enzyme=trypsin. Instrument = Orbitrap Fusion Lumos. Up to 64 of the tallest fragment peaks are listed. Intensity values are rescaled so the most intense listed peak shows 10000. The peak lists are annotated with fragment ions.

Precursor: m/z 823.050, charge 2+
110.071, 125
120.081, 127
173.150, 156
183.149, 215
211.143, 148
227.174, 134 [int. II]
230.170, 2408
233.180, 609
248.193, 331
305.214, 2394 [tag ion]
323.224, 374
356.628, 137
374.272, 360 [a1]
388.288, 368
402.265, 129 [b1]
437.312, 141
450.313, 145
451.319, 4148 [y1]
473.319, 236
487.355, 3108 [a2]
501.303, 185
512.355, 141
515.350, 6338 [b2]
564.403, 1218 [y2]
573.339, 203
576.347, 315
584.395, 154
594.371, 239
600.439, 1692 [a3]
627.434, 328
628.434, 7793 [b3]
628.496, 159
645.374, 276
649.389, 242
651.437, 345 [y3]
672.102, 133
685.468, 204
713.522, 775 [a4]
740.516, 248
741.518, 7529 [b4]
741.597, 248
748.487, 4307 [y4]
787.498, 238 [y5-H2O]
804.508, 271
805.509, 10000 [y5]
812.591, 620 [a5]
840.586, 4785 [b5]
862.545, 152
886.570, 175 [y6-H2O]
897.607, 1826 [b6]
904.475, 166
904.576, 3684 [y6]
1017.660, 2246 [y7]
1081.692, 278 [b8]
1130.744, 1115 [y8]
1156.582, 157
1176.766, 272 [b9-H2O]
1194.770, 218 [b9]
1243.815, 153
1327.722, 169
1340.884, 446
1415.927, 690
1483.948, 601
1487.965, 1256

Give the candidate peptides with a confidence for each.
(tmtpro)-PIILVGPSLK(tmtpro)
Probability: 0.99
Other candidates: none close

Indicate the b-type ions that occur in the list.
b1, b2, b3, b4, b5, b6, b8 and b9.

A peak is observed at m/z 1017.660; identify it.
The identity of the m/z 1017.660 peak is y7: the last 7 residues (LVGPSLK), charge 1+.

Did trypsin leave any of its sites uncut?
No.

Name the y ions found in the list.
y1, y2, y3, y4, y5, y6, y7 and y8.